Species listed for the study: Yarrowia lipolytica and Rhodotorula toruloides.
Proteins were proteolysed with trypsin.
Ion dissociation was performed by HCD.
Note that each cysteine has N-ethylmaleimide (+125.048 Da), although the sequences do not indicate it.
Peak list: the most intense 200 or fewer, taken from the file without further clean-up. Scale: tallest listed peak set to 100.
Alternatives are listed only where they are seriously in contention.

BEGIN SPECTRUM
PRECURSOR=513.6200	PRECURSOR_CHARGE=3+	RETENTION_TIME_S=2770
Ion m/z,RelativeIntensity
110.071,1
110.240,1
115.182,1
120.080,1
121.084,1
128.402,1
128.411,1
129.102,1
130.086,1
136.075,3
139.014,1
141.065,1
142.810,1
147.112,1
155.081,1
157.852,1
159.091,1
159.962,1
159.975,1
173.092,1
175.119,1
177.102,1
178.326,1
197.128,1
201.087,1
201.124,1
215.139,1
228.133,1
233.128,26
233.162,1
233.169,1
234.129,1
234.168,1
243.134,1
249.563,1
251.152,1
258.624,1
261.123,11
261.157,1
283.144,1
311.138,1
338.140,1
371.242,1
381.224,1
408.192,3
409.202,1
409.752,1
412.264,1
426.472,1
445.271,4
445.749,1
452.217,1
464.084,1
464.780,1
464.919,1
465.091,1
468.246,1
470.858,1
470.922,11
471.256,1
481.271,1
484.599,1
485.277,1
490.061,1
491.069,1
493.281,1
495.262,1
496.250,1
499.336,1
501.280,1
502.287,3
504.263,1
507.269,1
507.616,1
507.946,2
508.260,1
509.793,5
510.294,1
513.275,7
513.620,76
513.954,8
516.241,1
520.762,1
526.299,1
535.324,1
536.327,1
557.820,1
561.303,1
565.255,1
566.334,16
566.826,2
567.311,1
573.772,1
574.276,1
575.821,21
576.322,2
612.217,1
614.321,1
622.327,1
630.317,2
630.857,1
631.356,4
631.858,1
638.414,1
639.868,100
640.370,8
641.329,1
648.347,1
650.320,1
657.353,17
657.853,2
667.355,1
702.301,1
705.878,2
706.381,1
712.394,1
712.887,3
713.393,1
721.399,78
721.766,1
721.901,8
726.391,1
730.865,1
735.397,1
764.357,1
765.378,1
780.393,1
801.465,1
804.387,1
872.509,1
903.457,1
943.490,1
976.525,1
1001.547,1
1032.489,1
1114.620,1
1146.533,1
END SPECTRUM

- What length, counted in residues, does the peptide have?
  Peptide length = 12 residues.

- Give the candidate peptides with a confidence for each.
  PYFLEAYRPVRK
Probability: 0.99

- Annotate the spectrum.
  147.11 y1
499.34 y4
409.75 y6++
445.27 y7++
509.79 y8++
566.33 y9++
639.87 y10++
721.40 y11++
481.27 y11+++
261.12 b2
408.19 b3
650.32 b5
520.76 b8++
129.10 y1-H2O
130.09 y1-NH3
638.41 y5-NH3
801.47 y6-NH3
872.51 y7-NH3
1001.55 y8-NH3
501.28 y8-NH3++
557.82 y9-NH3++
631.36 y10-NH3++
712.39 y11-H2O++
712.89 y11-NH3++
233.13 a2
622.33 a5
507.62 precursor-H2O+++
507.95 precursor-NH3+++
513.62 precursor+++
173.09 internal EA-CO
197.13 internal PV
201.09 internal EA
215.14 internal LE-CO
243.13 internal LE
283.14 internal YF-CO
311.14 internal YF
120.08 immonium F
136.08 immonium Y
121.08 immonium F 13C
234.13 a2 13C
510.29 y8++ 13C
513.95 precursor+++ 13C
631.86 y10-NH3++ 13C
640.37 y10++ 13C
713.39 y11-NH3++ 13C
721.90 y11++ 13C